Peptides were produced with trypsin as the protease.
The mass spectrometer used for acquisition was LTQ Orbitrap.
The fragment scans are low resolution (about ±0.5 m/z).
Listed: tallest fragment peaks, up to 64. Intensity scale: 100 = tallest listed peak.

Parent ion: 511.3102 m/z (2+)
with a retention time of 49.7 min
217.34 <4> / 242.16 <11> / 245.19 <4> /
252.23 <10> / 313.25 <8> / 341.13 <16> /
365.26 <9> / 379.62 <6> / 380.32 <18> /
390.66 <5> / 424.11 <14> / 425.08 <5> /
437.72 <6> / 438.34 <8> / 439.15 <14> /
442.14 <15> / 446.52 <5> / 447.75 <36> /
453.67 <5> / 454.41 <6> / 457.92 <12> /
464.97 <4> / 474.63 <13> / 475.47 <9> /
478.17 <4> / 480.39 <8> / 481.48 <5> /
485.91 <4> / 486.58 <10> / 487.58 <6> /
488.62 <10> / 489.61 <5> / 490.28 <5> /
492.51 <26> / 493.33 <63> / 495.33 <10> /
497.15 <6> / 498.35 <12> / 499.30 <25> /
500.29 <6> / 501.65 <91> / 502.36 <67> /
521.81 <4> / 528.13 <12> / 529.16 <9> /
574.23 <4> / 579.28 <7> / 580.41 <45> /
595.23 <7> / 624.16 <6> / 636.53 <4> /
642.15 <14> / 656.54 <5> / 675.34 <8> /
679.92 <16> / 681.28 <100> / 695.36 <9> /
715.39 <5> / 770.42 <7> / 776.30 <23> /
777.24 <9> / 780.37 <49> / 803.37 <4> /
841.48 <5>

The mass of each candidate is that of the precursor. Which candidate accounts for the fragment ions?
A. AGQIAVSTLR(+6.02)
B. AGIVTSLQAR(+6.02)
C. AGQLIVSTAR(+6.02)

Option B. The counts of b and y ions that match are 3 for A, 16 for B and 5 for C.

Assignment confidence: 99%
What each peak is: 242.16 is b3, 252.23 is y2, 313.25 is a4, 341.13 is b4, 380.32 is y3, 424.11 is b5-18, 425.08 is b5-18 M+1, 442.14 is b5, 447.75 is y8^2+, 493.33 is y4, 502.36 is precursor-18^2+, 580.41 is y5, 681.28 is y6, 770.42 is b8, 780.37 is y7, 841.48 is b9